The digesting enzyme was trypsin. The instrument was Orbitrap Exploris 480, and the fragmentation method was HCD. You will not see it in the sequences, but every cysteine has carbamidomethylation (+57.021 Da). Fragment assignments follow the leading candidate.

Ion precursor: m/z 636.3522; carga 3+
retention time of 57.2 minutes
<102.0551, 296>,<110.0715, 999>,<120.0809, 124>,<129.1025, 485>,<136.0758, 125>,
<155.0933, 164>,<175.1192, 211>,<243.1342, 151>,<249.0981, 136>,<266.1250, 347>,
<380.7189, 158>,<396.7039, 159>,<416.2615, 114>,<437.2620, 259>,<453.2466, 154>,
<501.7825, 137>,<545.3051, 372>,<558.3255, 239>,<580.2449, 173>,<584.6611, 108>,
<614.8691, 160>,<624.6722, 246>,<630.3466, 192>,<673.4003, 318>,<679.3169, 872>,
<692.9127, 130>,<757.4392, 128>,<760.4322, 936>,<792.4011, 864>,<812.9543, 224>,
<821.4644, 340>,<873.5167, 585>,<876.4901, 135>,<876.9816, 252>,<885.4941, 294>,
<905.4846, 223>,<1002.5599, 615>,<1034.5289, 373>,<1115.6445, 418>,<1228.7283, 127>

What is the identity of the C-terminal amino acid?
Arginine, i.e. R.

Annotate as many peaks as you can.
m/z 175.1192: y1 +R
m/z 416.2615: y3 +QI
m/z 545.3051: y4 +E
m/z 673.4003: y5 +K
m/z 760.4322: y6 +S
m/z 380.7189: y6(2+)
m/z 873.5167: y7 +L
m/z 437.2620: y7(2+)
m/z 1002.5599: y8 +E
m/z 501.7825: y8(2+)
m/z 1115.6445: y9 +L
m/z 558.3255: y9(2+)
m/z 1228.7283: y10 +I
m/z 614.8691: y10(2+)
m/z 692.9127: y12(2+) +GV
m/z 757.4392: y13(2+) +E
m/z 821.4644: y14(2+) +Q
m/z 885.4941: y15(2+) +Q
m/z 266.1250: b2 +HQ
m/z 580.2449: b5 +QEG
m/z 679.3169: b6 +V
m/z 792.4011: b7 +I
m/z 396.7039: b7(2+)
m/z 905.4846: b8 +L
m/z 453.2466: b8(2+)
m/z 1034.5289: b9 +E
m/z 812.9543: y14-NH3(2+)
m/z 876.4901: y15-H2O(2+)
m/z 876.9816: y15-NH3(2+)
m/z 249.0981: b2-NH3
m/z 630.3466: prec-H2O(3+)
m/z 243.1342: internal LE
m/z 102.0551: E immonium
m/z 110.0715: H immonium

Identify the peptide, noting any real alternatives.
HQQEGVILELSKEQIR (prob. 99%)

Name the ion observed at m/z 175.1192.
The peak at m/z 175.1192 belongs to y1, i.e. the last residue (R), charge 1+.